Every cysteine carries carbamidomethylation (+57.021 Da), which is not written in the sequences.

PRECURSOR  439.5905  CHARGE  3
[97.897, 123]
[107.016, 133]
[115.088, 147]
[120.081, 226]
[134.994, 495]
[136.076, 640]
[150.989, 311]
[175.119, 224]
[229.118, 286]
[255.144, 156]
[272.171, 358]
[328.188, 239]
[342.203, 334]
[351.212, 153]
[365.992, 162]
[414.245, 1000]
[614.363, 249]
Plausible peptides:
1) IDLVVYSLAAPR (prob. 99%)
Mods: none | Formula: C61H101N15O17 | Explained intensity: 67% | Bonds covered: 6 of 11 | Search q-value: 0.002 | Order not shown by the fragments: I1-D2, V4-Y6, S7-L8
Marked peaks:
- imm. Y, 136.076
- y1, 175.119
- b2, 229.118
- y2-NH3, 255.144
- y2, 272.171
- internal DLV, 328.188
- b3, 342.203
- y4, 414.245
- y6, 614.363

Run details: The peptides result from digestion with trypsin. Run on Q Exactive, fragmented with HCD.